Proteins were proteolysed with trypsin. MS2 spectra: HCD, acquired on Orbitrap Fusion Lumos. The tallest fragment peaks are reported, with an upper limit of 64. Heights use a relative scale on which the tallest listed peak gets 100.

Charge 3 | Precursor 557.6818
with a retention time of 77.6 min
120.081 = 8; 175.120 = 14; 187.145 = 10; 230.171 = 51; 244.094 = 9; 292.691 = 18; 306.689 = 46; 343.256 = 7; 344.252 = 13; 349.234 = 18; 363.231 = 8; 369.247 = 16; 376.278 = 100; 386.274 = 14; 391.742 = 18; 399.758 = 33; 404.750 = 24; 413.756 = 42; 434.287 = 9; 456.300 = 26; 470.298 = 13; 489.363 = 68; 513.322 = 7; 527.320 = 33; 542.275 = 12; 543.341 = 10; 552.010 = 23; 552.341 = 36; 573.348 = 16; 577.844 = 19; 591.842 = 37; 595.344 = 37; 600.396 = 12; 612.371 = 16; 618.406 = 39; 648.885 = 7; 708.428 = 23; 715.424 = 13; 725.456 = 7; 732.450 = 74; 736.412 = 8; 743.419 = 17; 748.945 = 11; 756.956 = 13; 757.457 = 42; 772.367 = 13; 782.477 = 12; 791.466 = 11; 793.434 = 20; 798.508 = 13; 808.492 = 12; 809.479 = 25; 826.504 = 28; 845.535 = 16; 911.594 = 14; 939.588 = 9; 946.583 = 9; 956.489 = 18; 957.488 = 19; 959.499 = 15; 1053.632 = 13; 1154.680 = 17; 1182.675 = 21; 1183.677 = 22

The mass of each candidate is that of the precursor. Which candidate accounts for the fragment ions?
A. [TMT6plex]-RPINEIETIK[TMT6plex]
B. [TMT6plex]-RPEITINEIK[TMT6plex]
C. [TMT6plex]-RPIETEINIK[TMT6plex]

Pick B, [TMT6plex]-RPEITINEIK[TMT6plex]. Matched b and y fragment ions: 5 for A, 19 for B and 11 for C.

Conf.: confident, 99%
Marked peaks: y1 = 376.278; y4 = 732.450; y2 = 489.363; intact tag = 230.171; b3(2+) = 306.689; b5(2+) = 413.756; y3 = 618.406; b3-17 = 595.344; b8(2+) = 591.842; prec-17(3+) M+1 = 552.341; b7(2+) = 527.320; b5 = 826.504; b5-17 = 809.479; b5-18(2+) = 404.750; prec-17(3+) = 552.010; b4-17 = 708.428; b8 M+1 = 1183.677; b8 = 1182.675; a8 = 1154.680; y5 = 845.535; b3 = 612.371; b1 = 386.274; a6 = 911.594; a5 = 798.508; b6(2+) = 470.298; b7 = 1053.632; y4-17 = 715.424; b5-18 = 808.492; y3-18 = 600.396; NE internal = 244.094; b6 = 939.588; y6 = 946.583; b4(2+) = 363.231; b4 = 725.456